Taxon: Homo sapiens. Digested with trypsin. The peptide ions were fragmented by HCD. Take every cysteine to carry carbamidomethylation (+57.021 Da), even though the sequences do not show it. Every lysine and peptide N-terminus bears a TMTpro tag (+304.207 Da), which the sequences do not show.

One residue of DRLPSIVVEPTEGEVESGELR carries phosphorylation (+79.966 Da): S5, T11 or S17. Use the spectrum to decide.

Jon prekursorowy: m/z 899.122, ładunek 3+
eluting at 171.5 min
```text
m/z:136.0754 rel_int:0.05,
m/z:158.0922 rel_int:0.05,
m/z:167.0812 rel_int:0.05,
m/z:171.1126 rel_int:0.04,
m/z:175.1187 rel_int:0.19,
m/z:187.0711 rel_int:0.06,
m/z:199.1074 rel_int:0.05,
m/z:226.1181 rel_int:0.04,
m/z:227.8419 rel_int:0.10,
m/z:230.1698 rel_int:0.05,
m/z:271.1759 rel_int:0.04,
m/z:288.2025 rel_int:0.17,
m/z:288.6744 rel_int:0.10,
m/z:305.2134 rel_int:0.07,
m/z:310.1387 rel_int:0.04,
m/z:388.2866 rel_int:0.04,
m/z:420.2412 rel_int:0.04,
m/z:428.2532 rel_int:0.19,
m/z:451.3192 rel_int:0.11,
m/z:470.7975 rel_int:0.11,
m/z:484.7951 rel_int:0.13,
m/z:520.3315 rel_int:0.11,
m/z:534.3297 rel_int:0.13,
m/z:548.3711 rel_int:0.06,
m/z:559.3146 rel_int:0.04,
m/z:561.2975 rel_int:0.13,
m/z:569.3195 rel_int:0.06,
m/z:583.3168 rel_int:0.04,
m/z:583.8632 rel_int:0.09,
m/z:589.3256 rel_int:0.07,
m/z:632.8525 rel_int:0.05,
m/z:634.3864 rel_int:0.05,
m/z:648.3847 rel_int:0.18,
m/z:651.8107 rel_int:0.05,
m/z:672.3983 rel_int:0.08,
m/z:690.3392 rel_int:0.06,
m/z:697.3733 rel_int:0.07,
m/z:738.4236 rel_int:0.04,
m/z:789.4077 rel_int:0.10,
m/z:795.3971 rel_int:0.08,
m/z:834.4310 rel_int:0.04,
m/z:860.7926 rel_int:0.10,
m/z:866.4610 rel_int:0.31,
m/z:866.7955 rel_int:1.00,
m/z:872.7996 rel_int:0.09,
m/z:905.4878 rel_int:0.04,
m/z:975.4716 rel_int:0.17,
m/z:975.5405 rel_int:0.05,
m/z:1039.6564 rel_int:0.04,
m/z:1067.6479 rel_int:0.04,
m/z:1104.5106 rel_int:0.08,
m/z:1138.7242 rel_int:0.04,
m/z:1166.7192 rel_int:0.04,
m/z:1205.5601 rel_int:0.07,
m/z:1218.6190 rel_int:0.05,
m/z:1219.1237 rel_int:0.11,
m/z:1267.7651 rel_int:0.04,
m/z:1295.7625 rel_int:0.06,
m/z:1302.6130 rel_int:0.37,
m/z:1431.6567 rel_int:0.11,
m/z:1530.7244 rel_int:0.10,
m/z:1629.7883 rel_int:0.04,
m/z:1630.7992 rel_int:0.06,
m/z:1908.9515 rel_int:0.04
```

Site: S5. Peptide: DRLPS[Phospho]IVVEPTEGEVESGELR. Compatible with y12+ at 1302.6130, y13+ at 1431.6567 and y14+ at 1530.7244: S5. Not compatible: T11. y5+ at 561.2975, y9+ at 975.4716 and y12+ at 1302.6130 will fit S5 but will not fit S17.

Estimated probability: 0.99
Peak identities:
158.0922 y1-NH3+
171.1126 int(PT-CO)
175.1187 y1+
187.0711 int(EG)
199.1074 int(PT)
271.1759 y2-NH3+
288.2025 y2+
288.6744 b2++
305.2134 cleaved tag
420.2412 b1+
428.2532 b5-H3PO4++
484.7951 b6-H3PO4++
534.3297 b7-H3PO4++
559.3146 b2-NH3+
561.2975 y5+
583.3168 b7++
583.8632 b8-H3PO4++
632.8525 b8++
648.3847 b9-H3PO4++
651.8107 y12++
672.3983 b3-NH3+
690.3392 y6+
697.3733 b9++
789.4077 y7+
866.4610 parent-H3PO4+++
975.4716 y9+
1067.6479 b7-H3PO4+
1104.5106 y10+
1166.7192 b8-H3PO4+
1205.5601 y11+
1295.7625 b9-H3PO4+
1302.6130 y12+
1431.6567 y13+
1530.7244 y14+
1629.7883 y15+
1630.7992 y15+ M+1
1908.9515 y18-H3PO4+